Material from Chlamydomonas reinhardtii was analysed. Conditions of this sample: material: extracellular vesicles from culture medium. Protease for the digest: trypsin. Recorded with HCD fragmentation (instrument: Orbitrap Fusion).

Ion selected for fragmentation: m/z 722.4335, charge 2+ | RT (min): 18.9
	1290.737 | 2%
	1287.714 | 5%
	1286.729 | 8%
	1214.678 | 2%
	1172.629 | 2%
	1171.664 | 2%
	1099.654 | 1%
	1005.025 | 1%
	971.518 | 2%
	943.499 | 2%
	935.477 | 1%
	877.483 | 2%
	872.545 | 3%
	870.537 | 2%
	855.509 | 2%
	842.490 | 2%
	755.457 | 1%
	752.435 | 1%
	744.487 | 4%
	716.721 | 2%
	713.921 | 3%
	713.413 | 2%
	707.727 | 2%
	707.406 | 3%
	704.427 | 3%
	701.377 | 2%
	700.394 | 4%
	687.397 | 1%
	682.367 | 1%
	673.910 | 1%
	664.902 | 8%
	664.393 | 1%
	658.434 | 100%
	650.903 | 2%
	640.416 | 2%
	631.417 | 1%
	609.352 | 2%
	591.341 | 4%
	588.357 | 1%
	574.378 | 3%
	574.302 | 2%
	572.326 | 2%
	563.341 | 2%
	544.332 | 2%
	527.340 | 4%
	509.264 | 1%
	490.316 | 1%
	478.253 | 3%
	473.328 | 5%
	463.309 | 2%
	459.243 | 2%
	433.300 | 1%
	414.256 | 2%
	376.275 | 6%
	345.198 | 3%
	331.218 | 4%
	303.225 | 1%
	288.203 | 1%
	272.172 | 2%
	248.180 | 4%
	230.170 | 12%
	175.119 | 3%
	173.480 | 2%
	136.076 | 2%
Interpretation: (tmt)-DNIQGITK(tmt)P
ID confidence: confident, 99%
Modified residues: a TMT 6/10/11-plex tag on the N-terminus and a TMT 6/10/11-plex tag on K8
Monoisotopic mass: 1442.8499 Da
Error: +1.8 ppm
Explained intensity: 20%
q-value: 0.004
Peptide ends: one end was not made by the enzyme
Labelled peaks:
	1290.737 | 2% n/a
	1287.714 | 5% n/a
	1286.729 | 8% n/a
	1214.678 | 2% n/a
	1172.629 | 2% n/a
	1171.664 | 2% n/a
	1099.654 | 1% y8
	1005.025 | 1% n/a
	971.518 | 2% n/a
	943.499 | 2% n/a
	935.477 | 1% n/a
	877.483 | 2% n/a
	872.545 | 3% y6
	870.537 | 2% n/a
	855.509 | 2% y6-NH3
	842.490 | 2% n/a
	755.457 | 1% n/a
	752.435 | 1% n/a
	744.487 | 4% y5
	716.721 | 2% n/a
	713.921 | 3% precursor-NH3++
	713.413 | 2% n/a
	707.727 | 2% n/a
	707.406 | 3% n/a
	704.427 | 3% n/a
	701.377 | 2% n/a
	700.394 | 4% b4
	687.397 | 1% n/a
	682.367 | 1% b4-H2O
	673.910 | 1% n/a
	664.902 | 8% b8++
	664.393 | 1% n/a
	658.434 | 100% n/a
	650.903 | 2% n/a
	640.416 | 2% n/a
	631.417 | 1% n/a
	609.352 | 2% n/a
	591.341 | 4% n/a
	588.357 | 1% n/a
	574.378 | 3% y3
	574.302 | 2% n/a
	572.326 | 2% b3
	563.341 | 2% n/a
	544.332 | 2% a3
	527.340 | 4% n/a
	509.264 | 1% n/a
	490.316 | 1% n/a
	478.253 | 3% n/a
	473.328 | 5% y2
	463.309 | 2% n/a
	459.243 | 2% b2
	433.300 | 1% n/a
	414.256 | 2% n/a
	376.275 | 6% n/a
	345.198 | 3% b1
	331.218 | 4% n/a
	303.225 | 1% n/a
	288.203 | 1% n/a
	272.172 | 2% n/a
	248.180 | 4% n/a
	230.170 | 12% intact tag
	175.119 | 3% n/a
	173.480 | 2% n/a
	136.076 | 2% n/a